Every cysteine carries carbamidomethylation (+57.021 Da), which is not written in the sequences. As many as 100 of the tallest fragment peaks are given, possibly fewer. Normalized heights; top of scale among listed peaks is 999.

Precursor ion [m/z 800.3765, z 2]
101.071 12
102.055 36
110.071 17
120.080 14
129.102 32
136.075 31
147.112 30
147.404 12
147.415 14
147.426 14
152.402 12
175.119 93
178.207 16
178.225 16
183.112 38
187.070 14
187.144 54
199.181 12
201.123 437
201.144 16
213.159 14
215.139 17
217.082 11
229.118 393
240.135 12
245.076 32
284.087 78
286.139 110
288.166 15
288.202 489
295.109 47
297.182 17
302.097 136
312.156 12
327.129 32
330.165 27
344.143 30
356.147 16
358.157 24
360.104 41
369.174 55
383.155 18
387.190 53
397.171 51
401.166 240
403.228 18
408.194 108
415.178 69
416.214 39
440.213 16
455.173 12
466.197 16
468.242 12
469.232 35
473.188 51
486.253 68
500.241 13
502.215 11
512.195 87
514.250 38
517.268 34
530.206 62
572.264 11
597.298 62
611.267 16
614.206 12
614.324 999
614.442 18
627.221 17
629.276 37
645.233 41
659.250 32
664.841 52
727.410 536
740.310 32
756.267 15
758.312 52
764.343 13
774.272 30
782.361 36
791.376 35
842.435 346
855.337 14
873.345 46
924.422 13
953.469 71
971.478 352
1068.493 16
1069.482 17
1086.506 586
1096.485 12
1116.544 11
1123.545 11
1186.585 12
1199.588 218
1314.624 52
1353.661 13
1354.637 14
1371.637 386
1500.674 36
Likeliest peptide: VEGDLDEDLPNDLR
Confidence in the match: 0.99
Formula: C66H106N18O28; Precursor error: -2.5 ppm; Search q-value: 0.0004; Precursor neutral mass: 1598.738 Da; Cleavage: one end was not made by the enzyme; Order taken from the database: none
Interpreted peaks:
ion	m/z
y1 +R	175.119
y2 +L	288.202
y3 +D	403.228
y4 +N	517.268
y5 +P	614.324
y6 +L	727.410
y7 +D	842.435
y8 +E	971.478
y9 +D	1086.506
y10 +L	1199.588
y11 +D	1314.624
y12 +G	1371.637
y13 +E	1500.674
b2 +VE	229.118
b3 +G	286.139
b4 +D	401.166
b5 +L	514.250
b6 +D	629.276
b7 +E	758.312
b8 +D	873.345
y4-NH3	500.241
y5-NH3	597.298
y8-H2O	953.469
y9-H2O	1068.493
y9-NH3	1069.482
b4-H2O	383.155
b6-H2O	611.267
b7-H2O	740.310
b8-H2O	855.337
a2	201.123
a5	486.253
p-H2O++	791.376
int(EG)	187.070
int(DE-CO)	217.082
int(DE)	245.076
int(EGD-H2O)	284.087
int(EGD)	302.097
int(PND)	327.129
int(DLD)	344.143
int(LDE)	358.157
int(DED)	360.104
int(EGDL)	415.178
int(DLPN)	440.213
int(DLDE)	473.188
imm(E)	102.055

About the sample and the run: Sample conditions: run type: standard; material: synthetic tryptic peptide pool. Fragmentation was carried out by HCD, with Orbitrap Fusion ETD as the instrument. Material: synthetic peptides.